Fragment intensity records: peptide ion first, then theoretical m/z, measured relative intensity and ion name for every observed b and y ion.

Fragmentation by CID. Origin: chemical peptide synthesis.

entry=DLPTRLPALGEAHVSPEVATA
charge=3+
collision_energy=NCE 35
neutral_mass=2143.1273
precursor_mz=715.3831
# mz,rel_int,annotation
229.12,1.32,b2
262.14,1.36,y3
292.16,0.07,b5++
326.17,0.66,b3
361.21,0.37,y4
397.23,1.23,b7++
427.22,0.59,b4
432.75,0.55,b8++
489.29,3.84,b9++
490.25,0.50,y5
491.25,0.43,y10++
517.80,1.00,b10++
582.32,2.06,b11++
583.32,3.28,b5
584.29,100.00,y12++
587.30,5.00,y6
640.83,1.99,y13++
674.34,1.99,y7
676.35,10.51,y14++
686.37,57.49,b13++
696.40,5.05,b6
724.87,0.42,y15++
735.91,7.45,b14++
773.40,0.49,y8
779.42,15.99,b15++
781.41,0.45,y16++
793.46,0.65,b7
827.95,2.68,b16++
859.47,1.09,y17++
864.49,1.67,b8
892.47,52.81,b17++
910.46,0.85,y9
942.00,80.37,b18++
958.52,1.58,y19++
977.52,87.38,b19++
977.58,87.38,b9
981.50,0.62,y10
1028.05,1.71,b20++
1034.60,0.50,b10
1163.64,1.75,b11
1167.56,0.35,y12
1234.68,1.75,b12
1371.74,0.09,b13
1470.81,0.10,b14
1561.82,0.04,y16

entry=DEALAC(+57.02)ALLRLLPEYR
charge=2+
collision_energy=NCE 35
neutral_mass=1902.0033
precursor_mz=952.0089
# mz,rel_int,annotation
316.11,2.22,b3
338.18,25.54,y2
429.20,0.70,b4
467.22,0.46,y3
500.24,0.94,b5
530.32,1.26,y8++
557.29,0.72,b10++
564.28,13.87,y4
586.86,0.47,y9++
613.83,0.51,b11++
622.38,1.91,y10++
660.27,1.40,b6
670.37,0.20,b12++
677.36,5.80,y5
702.40,1.36,y11++
731.30,1.41,b7
737.91,1.08,y12++
783.42,0.37,b14++
790.45,8.56,y6
794.46,1.99,y13++
844.39,2.08,b8
864.95,0.50,b15++
894.50,100.00,y15++
946.55,0.01,y7
957.47,0.80,b9
1059.63,0.62,y8
1113.57,5.35,b10
1172.71,0.47,y9
1226.66,8.15,b11
1243.75,0.50,y10
1339.74,17.00,b12
1403.78,0.34,y11
1436.79,0.49,b13
1474.82,0.68,y12
1565.84,26.66,b14
1587.90,0.07,y13
1728.90,3.67,b15

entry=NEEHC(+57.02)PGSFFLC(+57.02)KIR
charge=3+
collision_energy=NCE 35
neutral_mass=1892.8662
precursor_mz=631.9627
# mz,rel_int,annotation
175.12,0.14,y1
244.09,13.43,b2
288.20,14.15,y2
288.67,14.15,y4++
335.62,0.79,b5++
345.21,11.08,y5++
373.14,12.05,b3
384.14,1.64,b6++
416.30,15.21,y3
418.74,19.95,y6++
456.17,3.44,b8++
492.28,10.80,y7++
510.19,15.25,b4
529.70,10.89,b9++
535.79,4.06,y8++
564.31,8.84,y9++
576.33,61.96,y4
603.24,7.45,b10++
612.83,82.81,y10++
659.78,1.66,b11++
670.22,12.46,b5
689.41,45.14,y5
692.85,77.88,y11++
739.79,4.97,b12++
761.38,97.66,y12++
767.28,2.20,b6
803.84,4.96,b13++
824.30,5.80,b7
825.90,100.00,y13++
836.48,33.37,y6
860.38,12.90,b14++
890.42,8.87,y14++
911.33,8.17,b8
983.55,8.31,y7
1058.40,11.61,b9
1070.58,2.34,y8
1127.60,1.59,y9
1205.47,6.75,b10
1224.66,12.14,y10
1318.55,3.39,b11
1384.69,1.45,y11
1478.58,0.68,b12
1521.75,0.09,y12

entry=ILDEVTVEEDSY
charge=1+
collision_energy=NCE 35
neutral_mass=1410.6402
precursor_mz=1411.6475
# mz,rel_int,annotation
471.24,4.40,b4
513.18,1.70,y4
570.31,11.67,b5
642.23,4.50,y5
671.36,18.52,b6
741.29,8.33,y6
770.43,63.43,b7
842.34,27.22,y7
899.47,35.72,b8
941.41,6.52,y8
1028.51,36.94,b9
1070.45,4.00,y9
1143.54,65.14,b10
1185.48,5.83,y10
1230.57,100.00,b11
1298.56,0.47,y11

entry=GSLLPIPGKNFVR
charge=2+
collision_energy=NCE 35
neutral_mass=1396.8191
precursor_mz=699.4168
# mz,rel_int,annotation
258.14,7.31,b3
274.19,0.18,y2
360.71,0.36,y6++
371.23,5.99,b4
409.24,22.00,y7++
421.26,0.86,y3
432.27,0.08,b9++
465.78,1.16,y8++
468.28,3.07,b5
489.29,0.84,b10++
514.31,37.01,y9++
535.30,2.89,y4
570.85,15.39,y10++
581.37,7.70,b6
612.36,0.35,b12++
627.39,2.15,y11++
663.39,1.19,y5
670.91,2.25,y12++
678.42,1.10,b7
720.42,2.05,y6
735.44,0.19,b8
817.47,56.84,y7
863.53,0.35,b9
930.55,3.92,y8
977.58,1.71,b10
1027.60,100.00,y9
1124.65,0.44,b11
1140.69,1.59,y10
1223.71,1.93,b12
1253.77,0.15,y11

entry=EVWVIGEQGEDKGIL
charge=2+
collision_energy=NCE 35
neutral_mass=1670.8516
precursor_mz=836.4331
# mz,rel_int,annotation
245.19,0.20,y2
302.21,0.27,y3
415.20,2.80,b3
430.23,0.86,y8++
430.30,0.86,y4
494.75,0.14,y9++
514.27,5.78,b4
545.33,1.34,y5
579.80,0.15,y11++
627.35,6.52,b5
629.34,0.10,y12++
674.37,0.55,y6
684.37,3.29,b6
685.83,2.11,b12++
714.34,68.51,b13++
722.38,5.55,y13++
731.39,3.20,y7
770.89,100.00,b14++
813.41,2.70,b7
859.45,1.28,y8
941.47,2.86,b8
988.49,1.75,y9
998.49,0.93,b9
1045.52,11.63,y10
1127.54,2.37,b10
1158.60,4.76,y11
1242.56,1.29,b11
1257.67,2.27,y12
1370.66,3.31,b12
1427.68,19.57,b13
1443.75,0.35,y13
1540.76,0.82,b14

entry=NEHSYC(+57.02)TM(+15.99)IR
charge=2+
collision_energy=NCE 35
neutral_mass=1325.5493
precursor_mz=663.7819
# mz,rel_int,annotation
244.09,9.28,b2
288.20,32.54,y2
316.13,1.81,b5++
381.15,14.10,b3
396.14,1.39,b6++
430.19,4.20,y6++
435.24,8.80,y3
446.67,5.91,b7++
468.18,10.04,b4
520.18,5.12,b8++
536.29,19.85,y4
542.24,100.00,y8++
576.73,11.18,b9++
606.76,27.05,y9++
696.32,16.52,y5
791.28,5.76,b6
859.38,30.69,y6
892.33,6.20,b7
946.41,49.63,y7
1039.36,10.56,b8
1083.47,15.88,y8
1152.44,17.24,b9
1212.51,2.78,y9

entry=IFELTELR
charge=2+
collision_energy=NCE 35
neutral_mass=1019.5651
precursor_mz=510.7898
# mz,rel_int,annotation
175.12,2.42,y1
259.65,0.33,y4++
261.16,48.49,b2
288.20,12.02,y2
316.19,0.05,y5++
380.71,1.21,y6++
390.20,28.81,b3
417.25,14.49,y3
454.25,7.46,y7++
503.29,5.01,b4
518.29,37.06,y4
604.33,4.90,b5
631.38,41.14,y5
733.38,4.07,b6
760.42,100.00,y6
846.46,2.53,b7
907.49,12.15,y7

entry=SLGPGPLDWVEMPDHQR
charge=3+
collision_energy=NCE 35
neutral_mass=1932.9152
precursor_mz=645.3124
# mz,rel_int,annotation
201.12,3.75,b2
220.62,0.34,y3++
258.14,2.73,b3
278.14,0.22,y4++
303.18,0.49,y2
326.66,0.81,y5++
355.20,0.26,b4
392.18,4.85,y6++
412.22,0.83,b5
440.24,0.92,y3
456.70,0.76,y7++
506.24,0.75,y8++
509.27,0.92,b6
555.26,1.30,y4
599.28,2.72,y9++
652.32,2.59,y5
656.79,1.17,y10++
713.33,0.47,y11++
737.38,1.11,b8
761.86,9.85,y12++
783.36,1.02,y6
790.37,5.50,y13++
838.90,32.03,y14++
867.41,100.00,y15++
880.41,0.74,b16++
912.40,1.08,y7
923.46,0.15,b9
1011.47,0.21,y8
1022.53,0.35,b10
1151.57,0.79,b11
1197.55,0.25,y9
1282.61,0.04,b12
1312.57,0.04,y10
1494.69,0.15,b14

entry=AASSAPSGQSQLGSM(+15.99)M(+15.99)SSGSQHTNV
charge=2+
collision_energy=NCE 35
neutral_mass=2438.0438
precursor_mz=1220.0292
# mz,rel_int,annotation
388.18,2.75,b5
470.24,1.39,y4
572.27,0.72,b7
685.33,0.78,y6
742.35,3.11,y7
757.35,1.51,b9
829.38,6.81,y8
844.38,0.70,b10
916.41,3.19,y9
934.40,2.48,y18++
972.44,5.77,b11
1026.44,100.00,y20++
1053.94,0.85,b22++
1061.96,10.50,y21++
1063.45,5.49,y10
1085.52,13.70,b12
1104.47,2.82,b23++
1142.54,6.21,b13
1148.99,12.35,y23++
1161.49,8.17,b24++
1184.51,5.57,y24++
1210.48,6.20,y11
1229.58,0.58,b14
1354.54,23.75,y13
1376.61,3.80,b15
1467.62,12.77,y14
1523.65,3.35,b16
1595.68,5.16,y15
1610.68,2.60,b17
1682.71,4.30,y16
1697.71,0.91,b18
1754.73,1.13,b19
1810.77,3.16,y17
1841.76,0.81,b20
1867.79,3.76,y18
1969.82,3.21,b21

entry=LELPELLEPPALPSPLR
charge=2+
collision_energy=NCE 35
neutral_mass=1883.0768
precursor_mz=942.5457
# mz,rel_int,annotation
288.20,0.22,y2
356.22,3.39,b3
385.26,4.47,y3
453.27,8.07,b4
472.29,2.15,y4
474.29,1.02,y9++
569.34,44.17,y5
582.31,30.47,b5
595.35,0.24,y11++
682.42,21.30,y6
695.40,44.29,b6
716.41,0.34,y13++
753.46,9.27,y7
764.94,100.00,y14++
808.48,48.27,b7
821.48,35.60,y15++
850.51,9.29,y8
886.00,1.61,y16++
937.52,0.26,b8
947.57,63.13,y9
1034.58,3.95,b9
1076.61,67.14,y10
1131.63,1.22,b10
1189.69,27.88,y11
1202.67,12.43,b11
1302.78,7.55,y12
1315.75,31.32,b12
1412.80,1.03,b13
1431.82,1.19,y13
1499.84,2.64,b14
1528.87,5.88,y14
1596.89,0.85,b15
1641.96,0.65,y15
1709.97,2.08,b16

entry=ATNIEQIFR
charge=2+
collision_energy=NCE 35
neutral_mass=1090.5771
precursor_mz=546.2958
# mz,rel_int,annotation
173.09,3.16,b2
175.12,6.24,y1
282.17,0.11,y4++
287.14,13.59,b3
322.19,34.79,y2
346.69,0.55,y5++
400.22,27.59,b4
403.23,0.79,y6++
435.27,14.49,y3
460.25,34.06,y7++
510.78,11.93,y8++
529.26,14.93,b5
563.33,27.61,y4
657.32,6.93,b6
692.37,100.00,y5
770.40,21.28,b7
805.46,21.35,y6
917.47,10.31,b8
919.50,27.15,y7
1020.55,0.15,y8